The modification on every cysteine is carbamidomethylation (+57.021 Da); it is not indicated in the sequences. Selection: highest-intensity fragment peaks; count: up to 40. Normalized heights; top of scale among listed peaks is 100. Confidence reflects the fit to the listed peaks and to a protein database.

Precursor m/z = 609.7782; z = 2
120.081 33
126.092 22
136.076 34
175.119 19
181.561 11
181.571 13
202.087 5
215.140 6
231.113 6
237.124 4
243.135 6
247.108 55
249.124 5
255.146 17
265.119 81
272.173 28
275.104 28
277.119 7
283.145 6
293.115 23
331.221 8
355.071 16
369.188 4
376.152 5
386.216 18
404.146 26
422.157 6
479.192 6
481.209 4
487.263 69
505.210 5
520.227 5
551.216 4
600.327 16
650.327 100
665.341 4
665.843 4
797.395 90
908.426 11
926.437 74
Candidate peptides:
1. EYEFYTNPR (confidence 99%)
Chemical formula: C56H75N13O18
Monoisotopic mass: 1217.5353 Da
Explained intensity: 77%
Protein: Chromo domain-containing protein 1 (CHD1, P32657)
Precursor neutral mass: 1217.542 Da
Residues the ladder does not order: E1-Y2
Annotation:
* 650.33 = y5
* 797.40 = y6
* 265.12 = a2
* 926.44 = y7
* 487.26 = y4
* 136.08 = immonium Y
* 120.08 = immonium F
* 275.10 = b2-H2O
* 272.17 = y2
* 404.15 = b3-H2O
* 293.12 = b2
* 175.12 = y1
* 386.22 = y3
* 255.15 = y2-NH3
* 908.43 = y7-H2O
* 277.12 = int EF
* 422.16 = b3
* 249.12 = int EF-CO
* 551.22 = b4-H2O
* 369.19 = y3-NH3

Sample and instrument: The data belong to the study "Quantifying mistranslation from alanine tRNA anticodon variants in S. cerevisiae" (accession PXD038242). Sample origin: Saccharomyces cerevisiae. Conditions of this sample: material: cells; medium: medium lacking leucine and uracil. Digested with trypsin. Tandem mass spectra were obtained on Orbitrap Eclipse by means of HCD fragmentation.